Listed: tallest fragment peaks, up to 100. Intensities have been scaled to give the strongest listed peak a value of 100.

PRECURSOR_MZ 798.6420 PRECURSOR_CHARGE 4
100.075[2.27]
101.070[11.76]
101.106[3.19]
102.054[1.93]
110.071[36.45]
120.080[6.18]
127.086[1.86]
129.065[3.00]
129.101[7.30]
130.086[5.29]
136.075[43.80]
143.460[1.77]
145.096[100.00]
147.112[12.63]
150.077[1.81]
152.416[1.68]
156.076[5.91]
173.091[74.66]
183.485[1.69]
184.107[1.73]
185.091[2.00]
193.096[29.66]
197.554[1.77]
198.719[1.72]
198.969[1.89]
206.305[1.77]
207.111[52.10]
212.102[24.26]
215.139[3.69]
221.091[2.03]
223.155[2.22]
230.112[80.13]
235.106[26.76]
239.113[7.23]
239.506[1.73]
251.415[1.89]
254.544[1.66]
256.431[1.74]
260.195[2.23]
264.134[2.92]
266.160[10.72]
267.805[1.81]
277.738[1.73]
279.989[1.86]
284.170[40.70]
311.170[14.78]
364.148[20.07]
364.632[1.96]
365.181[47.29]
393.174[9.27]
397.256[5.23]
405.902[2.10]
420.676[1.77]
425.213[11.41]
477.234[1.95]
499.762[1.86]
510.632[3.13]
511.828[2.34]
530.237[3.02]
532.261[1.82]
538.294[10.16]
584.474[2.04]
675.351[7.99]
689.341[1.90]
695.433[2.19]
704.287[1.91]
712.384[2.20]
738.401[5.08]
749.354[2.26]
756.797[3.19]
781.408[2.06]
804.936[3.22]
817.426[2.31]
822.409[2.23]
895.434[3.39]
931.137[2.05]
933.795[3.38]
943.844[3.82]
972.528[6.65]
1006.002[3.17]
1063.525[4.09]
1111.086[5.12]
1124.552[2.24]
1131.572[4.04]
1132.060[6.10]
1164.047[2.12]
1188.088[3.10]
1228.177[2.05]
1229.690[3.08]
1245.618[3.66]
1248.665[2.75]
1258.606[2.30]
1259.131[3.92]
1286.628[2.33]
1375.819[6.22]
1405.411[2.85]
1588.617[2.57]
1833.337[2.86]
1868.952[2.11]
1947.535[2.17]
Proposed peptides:
1) TAGYPNVNIHNFTTSWRDGM(ox)AFNALIHK: fairly high, 90%
Modified residues: oxidation on M20
Theoretical neutral mass: 3190.5407 Da
Precursor error: -0.6 ppm
Share of listed intensity explained: 68%
Bond coverage: 8 of 27
Protein: Spectrin beta chain, non-erythrocytic 1 (SPTBN1, Q01082)
Taxon: Homo sapiens
Assignments:
a2 145.10
b3 230.11
b2 173.09
a4 365.18
imm(Y) 136.08
y2 284.17
imm(H) 110.07
internal GY-CO 193.10
b3-H2O 212.10
internal PNV 311.17
y1 147.11
internal AG-CO 101.07
internal PNVN 425.21
y2-H2O 266.16
internal PNVNI 538.29
b4 393.17
internal PNVNIH 675.35
y1-H2O 129.10
imm(F) 120.08
y1-NH3 130.09
y3 397.26
y24^3 933.80
imm(K) 101.11
y17^2 1006.00
y20^2 1188.09
internal AG 129.07
y14-H2O^2 822.41
internal GY 221.09

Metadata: Species of origin: Homo sapiens. Proteolysis: trypsin. Tandem mass spectra were obtained by HCD.